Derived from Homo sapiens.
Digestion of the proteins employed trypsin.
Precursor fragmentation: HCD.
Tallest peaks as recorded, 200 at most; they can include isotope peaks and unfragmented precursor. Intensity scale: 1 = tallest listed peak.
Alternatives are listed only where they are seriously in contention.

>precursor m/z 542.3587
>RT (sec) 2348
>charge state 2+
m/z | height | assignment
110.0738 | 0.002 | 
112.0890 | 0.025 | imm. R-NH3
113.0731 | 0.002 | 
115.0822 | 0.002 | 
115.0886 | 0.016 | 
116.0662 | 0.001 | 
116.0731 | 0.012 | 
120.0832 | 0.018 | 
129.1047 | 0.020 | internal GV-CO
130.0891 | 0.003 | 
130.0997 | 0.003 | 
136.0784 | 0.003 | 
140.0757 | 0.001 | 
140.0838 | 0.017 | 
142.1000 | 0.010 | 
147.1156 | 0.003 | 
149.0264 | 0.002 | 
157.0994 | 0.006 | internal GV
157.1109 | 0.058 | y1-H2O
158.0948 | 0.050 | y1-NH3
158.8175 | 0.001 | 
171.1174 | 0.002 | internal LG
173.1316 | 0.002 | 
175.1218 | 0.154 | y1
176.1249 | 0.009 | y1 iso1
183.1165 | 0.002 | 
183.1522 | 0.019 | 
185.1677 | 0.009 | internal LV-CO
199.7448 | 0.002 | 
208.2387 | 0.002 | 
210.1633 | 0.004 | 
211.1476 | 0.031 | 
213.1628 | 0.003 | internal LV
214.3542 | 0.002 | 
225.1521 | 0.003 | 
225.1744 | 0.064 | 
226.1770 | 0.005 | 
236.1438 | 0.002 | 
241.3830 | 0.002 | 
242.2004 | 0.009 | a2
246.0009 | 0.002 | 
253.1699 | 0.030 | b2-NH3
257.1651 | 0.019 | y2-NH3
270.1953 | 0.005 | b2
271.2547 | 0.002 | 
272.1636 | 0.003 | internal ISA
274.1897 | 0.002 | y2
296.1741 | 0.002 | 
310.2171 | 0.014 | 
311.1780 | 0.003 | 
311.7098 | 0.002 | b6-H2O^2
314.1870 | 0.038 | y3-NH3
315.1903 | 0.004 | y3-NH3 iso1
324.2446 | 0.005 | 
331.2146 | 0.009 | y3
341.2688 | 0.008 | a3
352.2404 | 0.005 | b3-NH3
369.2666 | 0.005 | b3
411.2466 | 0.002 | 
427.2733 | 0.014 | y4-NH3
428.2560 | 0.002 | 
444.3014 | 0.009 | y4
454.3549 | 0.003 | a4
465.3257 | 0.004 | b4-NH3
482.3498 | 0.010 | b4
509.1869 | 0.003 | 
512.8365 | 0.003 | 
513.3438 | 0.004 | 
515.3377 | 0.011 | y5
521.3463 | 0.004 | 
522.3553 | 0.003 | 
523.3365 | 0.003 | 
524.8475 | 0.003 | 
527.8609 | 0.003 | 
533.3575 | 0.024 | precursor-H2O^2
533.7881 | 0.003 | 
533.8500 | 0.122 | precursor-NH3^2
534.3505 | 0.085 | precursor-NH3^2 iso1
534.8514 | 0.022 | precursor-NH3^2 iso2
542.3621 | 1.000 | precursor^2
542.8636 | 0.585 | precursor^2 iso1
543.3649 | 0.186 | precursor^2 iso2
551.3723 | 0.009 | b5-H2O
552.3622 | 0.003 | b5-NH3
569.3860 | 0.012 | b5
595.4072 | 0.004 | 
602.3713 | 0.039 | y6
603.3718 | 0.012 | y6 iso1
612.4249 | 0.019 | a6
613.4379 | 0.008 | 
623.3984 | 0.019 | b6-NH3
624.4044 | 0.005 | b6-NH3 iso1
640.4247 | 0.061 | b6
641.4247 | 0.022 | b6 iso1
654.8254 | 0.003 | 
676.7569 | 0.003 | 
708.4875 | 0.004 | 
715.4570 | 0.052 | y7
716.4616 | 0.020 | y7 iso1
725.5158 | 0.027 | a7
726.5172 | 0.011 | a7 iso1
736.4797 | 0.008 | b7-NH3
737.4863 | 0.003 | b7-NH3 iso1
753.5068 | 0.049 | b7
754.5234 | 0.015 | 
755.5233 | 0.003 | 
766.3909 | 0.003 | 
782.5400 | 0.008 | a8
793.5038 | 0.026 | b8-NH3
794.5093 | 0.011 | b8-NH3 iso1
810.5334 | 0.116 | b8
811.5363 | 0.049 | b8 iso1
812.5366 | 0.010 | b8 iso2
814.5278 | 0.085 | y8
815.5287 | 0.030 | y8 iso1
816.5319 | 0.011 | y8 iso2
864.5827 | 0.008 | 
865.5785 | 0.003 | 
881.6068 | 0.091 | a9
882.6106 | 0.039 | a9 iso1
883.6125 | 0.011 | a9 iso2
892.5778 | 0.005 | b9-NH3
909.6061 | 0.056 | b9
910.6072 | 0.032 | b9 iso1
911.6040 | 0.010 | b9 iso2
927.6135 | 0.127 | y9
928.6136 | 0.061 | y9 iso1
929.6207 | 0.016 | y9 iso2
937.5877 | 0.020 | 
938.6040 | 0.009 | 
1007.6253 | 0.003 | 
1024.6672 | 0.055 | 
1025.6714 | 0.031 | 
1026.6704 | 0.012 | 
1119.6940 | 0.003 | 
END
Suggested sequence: RLVISALGVR (99%)
Calculated mass: 1082.6924 Da
Mass error: +9.6 ppm
Cleavages seen: 9 of 9
Organism: Homo sapiens
Precursor neutral mass: 1082.703 Da
Order not fixed by the main ion series: none